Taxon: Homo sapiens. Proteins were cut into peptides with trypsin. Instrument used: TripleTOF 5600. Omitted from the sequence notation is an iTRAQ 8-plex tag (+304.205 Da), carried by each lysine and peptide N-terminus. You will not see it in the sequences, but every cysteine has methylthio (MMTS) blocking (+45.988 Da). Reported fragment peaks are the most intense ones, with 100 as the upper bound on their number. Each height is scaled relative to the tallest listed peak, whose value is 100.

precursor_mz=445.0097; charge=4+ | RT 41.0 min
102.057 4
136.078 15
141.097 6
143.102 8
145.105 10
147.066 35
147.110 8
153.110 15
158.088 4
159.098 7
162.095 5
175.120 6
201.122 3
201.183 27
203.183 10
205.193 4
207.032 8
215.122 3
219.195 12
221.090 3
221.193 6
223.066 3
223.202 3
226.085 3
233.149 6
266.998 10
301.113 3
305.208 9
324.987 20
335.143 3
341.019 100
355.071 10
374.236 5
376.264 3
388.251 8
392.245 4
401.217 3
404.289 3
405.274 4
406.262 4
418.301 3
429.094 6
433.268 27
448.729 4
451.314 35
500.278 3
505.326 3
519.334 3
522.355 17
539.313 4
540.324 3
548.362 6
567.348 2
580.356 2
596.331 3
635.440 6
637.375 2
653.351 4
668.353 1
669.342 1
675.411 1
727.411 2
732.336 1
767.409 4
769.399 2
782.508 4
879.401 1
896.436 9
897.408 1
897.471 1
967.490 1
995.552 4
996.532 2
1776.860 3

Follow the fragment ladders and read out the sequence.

Precursor: m/z 445.0097; charge: 4+; neutral mass: 1776.010 Da.

Reading from the C-terminal end, the y series starts at water plus a proton (19.018):
y1 451.314: +432.296 = K(+304.21)
y2 522.355: +71.041 = A
y3 635.440: +113.085 = L/I
y4 782.508: +147.068 = F
From the last y ion up to MH+: 994.51 = a gap, not read here

Reading from the N-terminal end, the b series starts at a proton (1.007):
b1 433.268: +432.261 = Q with the terminal +304.21
b2 596.331: +163.063 = Y
b3 653.351: +57.020 = G
b4 767.409: +114.058 = N
b5 896.436: +129.027 = E

Across the two ladders, b 896.436 to the complement of y 782.508: 99.08 = V

Spectrum assigned to QYGNEVFLAK (calc. 1776.003 Da). Telling L from I takes more than these masses.

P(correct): 99%
Identified fragments: 136.078 -> immonium Y | 301.113 -> int(GNE) | 405.274 -> a1 | 433.268 -> b1 | 451.314 -> y1 | 505.326 -> y2-NH3 | 522.355 -> y2 | 596.331 -> b2 | 635.440 -> y3 | 653.351 -> b3 | 767.409 -> b4 | 782.508 -> y4 | 879.401 -> b5-NH3 | 896.436 -> b5